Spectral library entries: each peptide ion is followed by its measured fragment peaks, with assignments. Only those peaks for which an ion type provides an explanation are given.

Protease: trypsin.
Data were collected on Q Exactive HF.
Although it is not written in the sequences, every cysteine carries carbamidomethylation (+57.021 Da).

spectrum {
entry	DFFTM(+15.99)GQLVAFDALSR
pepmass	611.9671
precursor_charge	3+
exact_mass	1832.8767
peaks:
779.404 | 100% y7
446.272 | 67% y4
235.107 | 65% a2
708.367 | 64% y6
561.298 | 52% y5
263.102 | 38% b2
878.472 | 33% y8
175.119 | 19% y1
956.418 | 19% b8
334.139 | 17% internal AFD
262.151 | 14% y2
843.334 | 13% b7
333.123 | 8% internal M(+15.99)GQ
938.409 | 8% b8-H2O
249.090 | 8% internal TM(+15.99)
991.554 | 8% y9
375.236 | 7% y3
434.170 | 6% internal TM(+15.99)GQ
186.087 | 5% internal GQ
405.177 | 4% internal AFDA
511.220 | 4% b4
658.249 | 4% b5
171.113 | 4% internal VA
}
Certainty: confident, 99%

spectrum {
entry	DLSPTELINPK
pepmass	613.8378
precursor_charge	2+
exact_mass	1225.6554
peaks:
86.097 | 100% imm L/I
201.123 | 25% a2
129.102 | 25% y1-H2O
229.118 | 13% b2
147.113 | 13% y1
244.165 | 11% y2
102.055 | 9% imm E
171.113 | 8% internal PT-CO
456.263 | 7% y8++
199.108 | 5% internal PT
911.522 | 4% y8
358.208 | 4% y3
814.468 | 4% y7
998.558 | 3% y9
713.419 | 2% y6
407.737 | 2% y7++
316.150 | 2% b3
490.774 | 2% y9-H2O++
441.235 | 2% internal PTEL
584.377 | 2% y5
471.293 | 1% y4
328.150 | 1% internal PTE
}
Certainty: confident, 99%